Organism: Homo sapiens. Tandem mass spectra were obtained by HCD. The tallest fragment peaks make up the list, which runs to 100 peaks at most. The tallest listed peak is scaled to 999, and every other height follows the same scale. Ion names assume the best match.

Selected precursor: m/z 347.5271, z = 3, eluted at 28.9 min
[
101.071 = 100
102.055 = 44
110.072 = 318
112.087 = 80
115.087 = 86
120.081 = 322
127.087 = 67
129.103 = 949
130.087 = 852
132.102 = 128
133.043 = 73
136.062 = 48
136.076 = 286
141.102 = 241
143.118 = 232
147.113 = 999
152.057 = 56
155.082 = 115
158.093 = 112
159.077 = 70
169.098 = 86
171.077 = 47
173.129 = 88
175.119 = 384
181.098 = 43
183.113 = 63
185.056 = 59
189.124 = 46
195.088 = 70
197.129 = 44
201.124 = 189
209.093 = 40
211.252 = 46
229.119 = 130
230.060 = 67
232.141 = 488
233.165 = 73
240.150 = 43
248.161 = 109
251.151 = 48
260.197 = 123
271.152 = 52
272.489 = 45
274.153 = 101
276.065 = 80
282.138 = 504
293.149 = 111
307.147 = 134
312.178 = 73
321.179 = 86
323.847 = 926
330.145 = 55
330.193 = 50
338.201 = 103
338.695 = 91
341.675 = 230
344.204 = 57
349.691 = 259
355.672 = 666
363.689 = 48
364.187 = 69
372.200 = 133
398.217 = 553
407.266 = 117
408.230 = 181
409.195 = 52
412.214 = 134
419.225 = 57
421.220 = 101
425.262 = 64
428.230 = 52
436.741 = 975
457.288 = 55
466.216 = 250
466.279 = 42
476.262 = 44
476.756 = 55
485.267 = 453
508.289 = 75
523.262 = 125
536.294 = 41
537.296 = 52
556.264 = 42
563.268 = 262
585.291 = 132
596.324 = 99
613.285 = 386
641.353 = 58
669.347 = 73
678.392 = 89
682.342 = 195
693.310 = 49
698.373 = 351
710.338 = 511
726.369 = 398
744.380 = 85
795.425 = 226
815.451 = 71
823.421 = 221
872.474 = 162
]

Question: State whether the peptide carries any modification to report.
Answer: No, none.

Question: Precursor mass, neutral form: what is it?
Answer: It is 1039.559 Da, since (m/z − 1.00728) × 3 gives that value.

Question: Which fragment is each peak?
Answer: 147.113 -> y1 +K, 260.197 -> y2 +I, 407.266 -> y3 +F, 678.392 -> y5 +RD, 815.451 -> y6 +H, 408.230 -> y6(2+), 272.489 -> y6(3+), 872.474 -> y7 +G, 436.741 -> y7(2+), 485.267 -> y8(2+) +P, 323.847 -> y8(3+), 169.098 -> b2 +AP, 129.103 -> y1-H2O, 130.087 -> y1-NH3, 428.230 -> y7-NH3(2+), 476.262 -> y8-H2O(2+), 476.756 -> y8-NH3(2+), 141.102 -> a2, 409.195 -> internal-HRD, 466.216 -> internal-GHRD, 556.264 -> internal-HRDF, 563.268 -> internal-PGHRD, 710.338 -> internal-PGHRDF, 110.072 -> imm. H, 112.087 -> imm. R-NH3, 120.081 -> imm. F

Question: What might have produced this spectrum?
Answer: APGHRDFIK
Probability correct: 0.99